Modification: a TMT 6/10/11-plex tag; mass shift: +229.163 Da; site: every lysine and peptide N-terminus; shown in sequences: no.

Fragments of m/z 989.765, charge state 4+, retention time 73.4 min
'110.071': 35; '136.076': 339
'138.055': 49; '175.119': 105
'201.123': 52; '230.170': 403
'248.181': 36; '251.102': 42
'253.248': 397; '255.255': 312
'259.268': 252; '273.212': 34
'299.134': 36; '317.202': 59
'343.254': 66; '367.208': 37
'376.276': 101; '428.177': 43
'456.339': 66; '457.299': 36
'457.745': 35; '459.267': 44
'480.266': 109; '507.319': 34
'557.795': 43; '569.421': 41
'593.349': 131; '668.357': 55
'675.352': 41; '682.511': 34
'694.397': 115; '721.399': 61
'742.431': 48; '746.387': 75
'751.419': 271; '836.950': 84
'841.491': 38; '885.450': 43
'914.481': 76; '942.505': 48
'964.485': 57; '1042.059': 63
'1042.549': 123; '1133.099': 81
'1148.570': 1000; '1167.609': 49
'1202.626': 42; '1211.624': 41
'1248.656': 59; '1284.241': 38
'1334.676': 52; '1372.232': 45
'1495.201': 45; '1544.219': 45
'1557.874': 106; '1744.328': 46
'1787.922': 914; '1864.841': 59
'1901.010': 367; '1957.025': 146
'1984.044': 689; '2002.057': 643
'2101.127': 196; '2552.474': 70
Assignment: SYITGYQASKDDITVYSALSSVPSNEYVNVAR
Reliability: almost certain
PTMs: only the fixed ones; Backbone bonds with an ion: 20 of 31; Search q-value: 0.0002; Protein match: Translation elongation factor EF1B beta/delta subunit guanine nucleotide exchange domain-containing protein (KIW84_040318, A0A9D4X5T2); Taxon: Pisum sativum; Order not shown by the fragments: A8-K10, Y16-A18, L19-S20, S21-V22, P23-S24, N25-E26, Y27-V28, N29-A31
Peaks accounted for:
'110.071': 35 ?; '136.076': 339 imm Y
'138.055': 49 ?; '175.119': 105 y(1)
'201.123': 52 int TV; '230.170': 403 tag ion
'248.181': 36 ?; '251.102': 42 int YS
'253.248': 397 ?; '255.255': 312 ?
'259.268': 252 ?; '273.212': 34 ?
'299.134': 36 int PSN; '317.202': 59 b(1)
'343.254': 66 ?; '367.208': 37 ?
'376.276': 101 ?; '428.177': 43 int PSNE
'456.339': 66 ?; '457.299': 36 ?
'457.745': 35 ?; '459.267': 44 y(4)
'480.266': 109 b(2); '507.319': 34 ?
'557.795': 43 ?; '569.421': 41 ?
'593.349': 131 b(3); '668.357': 55 ?
'675.352': 41 int SKDD; '682.511': 34 ?
'694.397': 115 b(4); '721.399': 61 y(6)
'742.431': 48 ?; '746.387': 75 ?
'751.419': 271 b(5); '836.950': 84 b(11)++
'841.491': 38 ?; '885.450': 43 ?
'914.481': 76 b(6); '942.505': 48 ?
'964.485': 57 y(8); '1042.059': 63 b(15)-H2O++
'1042.549': 123 b(7); '1133.099': 81 ?
'1148.570': 1000 y(10); '1167.609': 49 b(17)-NH3++
'1202.626': 42 b(18)-H2O++; '1211.624': 41 b(18)++
'1248.656': 59 ?; '1284.241': 38 ?
'1334.676': 52 y(12); '1372.232': 45 ?
'1495.201': 45 ?; '1544.219': 45 ?
'1557.874': 106 b(10); '1744.328': 46 ?
'1787.922': 914 b(12); '1864.841': 59 ?
'1901.010': 367 b(13); '1957.025': 146 ?
'1984.044': 689 b(14)-H2O; '2002.057': 643 b(14)
'2101.127': 196 b(15); '2552.474': 70 ?

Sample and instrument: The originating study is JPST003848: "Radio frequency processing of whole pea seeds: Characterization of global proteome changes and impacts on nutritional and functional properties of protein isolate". Sampled organism(s): Lathyrus oleraceus subsp. oleraceus. Sample details: material: seed protein isolate. Cleaved with trypsin. The instrument was Q Exactive.